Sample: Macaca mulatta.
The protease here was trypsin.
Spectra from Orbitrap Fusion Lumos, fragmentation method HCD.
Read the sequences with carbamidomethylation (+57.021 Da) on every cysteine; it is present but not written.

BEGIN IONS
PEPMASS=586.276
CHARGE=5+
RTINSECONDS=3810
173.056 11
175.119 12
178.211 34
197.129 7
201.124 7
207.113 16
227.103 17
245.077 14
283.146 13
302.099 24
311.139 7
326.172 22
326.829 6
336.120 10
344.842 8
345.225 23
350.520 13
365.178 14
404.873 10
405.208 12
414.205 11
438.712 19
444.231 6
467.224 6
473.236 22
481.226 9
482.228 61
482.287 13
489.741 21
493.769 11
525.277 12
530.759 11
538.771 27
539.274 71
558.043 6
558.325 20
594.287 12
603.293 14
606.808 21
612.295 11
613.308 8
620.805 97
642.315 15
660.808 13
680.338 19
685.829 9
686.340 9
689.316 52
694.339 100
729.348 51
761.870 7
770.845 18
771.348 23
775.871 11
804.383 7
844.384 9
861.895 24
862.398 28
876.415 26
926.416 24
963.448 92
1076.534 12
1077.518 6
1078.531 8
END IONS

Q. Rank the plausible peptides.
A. KNRPANHCVYFYGDEISFSCHGIR (secure)

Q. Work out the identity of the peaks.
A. 694.339 is b11 2+; 620.805 is b10 2+; 963.448 is y8; 539.274 is b9 2+; 482.228 is y8 2+; 689.316 is y12 2+; 729.348 is y6; 862.398 is b14 2+ isotope; 538.771 is y9 2+; 876.415 is y7; 926.416 is b15 2+; 302.099 is internal GDE; 861.895 is b14 2+; 345.225 is y3; 771.348 is y13 2+ isotope; 489.741 is b8 2+; 438.712 is y7 2+; 770.845 is y13 2+; 642.315 is y5; 245.077 is internal DE; 603.293 is y10 2+; 365.178 is y6 2+; 482.287 is y4; 660.808 is y11 2+; 283.146 is internal YF-CO; 1076.534 is y9; 594.287 is y10-H2O 2+; 175.119 is y1; 173.056 is internal GD; 414.205 is b10 3+; 775.871 is b12 2+; 612.295 is b10-NH3 2+; 530.759 is b9-NH3 2+; 336.120 is internal YGD; 844.384 is y14 2+; 481.226 is b8-NH3 2+; 685.829 is b11-NH3 2+; 311.139 is internal YF; 201.124 is internal IS; 804.383 is b13 2+; 326.829 is b8 3+

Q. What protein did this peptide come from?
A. C4b-binding protein alpha chain (EGK_01711, G7MEQ0), residues 453 to 476; the same sequence is also encoded elsewhere (other genes: 1).

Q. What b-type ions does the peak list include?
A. b8, b9, b10, b11, b12, b13, b14 and b15.

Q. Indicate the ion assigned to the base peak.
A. m/z 694.339 is assigned as b11 2+, that is, the first 11 residues (KNRPANHCVYF), charge 2+.

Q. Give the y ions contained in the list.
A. y1, y3, y4, y5, y6, y7, y8, y9, y10, y11, y12, y13 and y14.